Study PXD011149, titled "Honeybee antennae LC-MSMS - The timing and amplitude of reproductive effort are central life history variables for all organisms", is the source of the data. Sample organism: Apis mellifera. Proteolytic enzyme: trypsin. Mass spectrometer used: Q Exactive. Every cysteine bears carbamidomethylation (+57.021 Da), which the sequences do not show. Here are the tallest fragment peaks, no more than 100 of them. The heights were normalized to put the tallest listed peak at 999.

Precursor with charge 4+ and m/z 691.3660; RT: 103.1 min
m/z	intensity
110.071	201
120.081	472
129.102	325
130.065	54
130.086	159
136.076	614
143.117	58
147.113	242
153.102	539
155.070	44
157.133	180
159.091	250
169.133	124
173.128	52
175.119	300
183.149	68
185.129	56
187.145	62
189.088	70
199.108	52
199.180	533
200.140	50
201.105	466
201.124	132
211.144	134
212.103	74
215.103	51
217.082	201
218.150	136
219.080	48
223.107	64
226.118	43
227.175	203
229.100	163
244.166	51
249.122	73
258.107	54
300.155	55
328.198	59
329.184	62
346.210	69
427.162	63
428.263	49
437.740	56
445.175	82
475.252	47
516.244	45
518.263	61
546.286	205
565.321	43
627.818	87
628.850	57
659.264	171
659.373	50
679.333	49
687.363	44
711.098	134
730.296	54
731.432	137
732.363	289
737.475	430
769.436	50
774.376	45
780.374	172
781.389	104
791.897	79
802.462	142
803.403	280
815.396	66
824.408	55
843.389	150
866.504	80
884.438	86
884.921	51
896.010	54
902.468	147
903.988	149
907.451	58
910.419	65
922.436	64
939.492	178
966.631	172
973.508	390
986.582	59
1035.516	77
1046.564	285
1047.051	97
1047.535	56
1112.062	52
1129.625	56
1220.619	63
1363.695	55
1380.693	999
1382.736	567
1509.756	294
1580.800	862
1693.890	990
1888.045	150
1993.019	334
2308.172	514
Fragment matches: y1 +K 147.11 | y2 +A 218.15 | y3 +Q 346.21 | y4 +E 475.25 | y5 +A 546.29 | y6 +L 659.37 | y13 1509.76 | y14 +A 1580.80 | y15 +I 1693.89 | y16++ +L 903.99 | y17++ +A 939.49 | y18 +D 1993.02 | y19++ +V 1046.56 | y21 +SE 2308.17 | b2 +IL 227.18 | b13 1382.74 | y1-H2O 129.10 | y1-NH3 130.09 | y2-H2O 200.14 | y2-NH3 201.12 | y3-H2O 328.20 | y3-NH3 329.18 | y12-NH3 1363.70 | a2 199.18 | DAL internal 300.16 | PMSE internal 445.18 | Imm-H 110.07
Best match: ILPMSEVDALIAEHDRLEALAEQAK
Confidence: confident, 99%
Chemical formula: C120H200N32O40S; Calculated monoisotopic mass: 2761.4320 Da; Protein's organism: Apis mellifera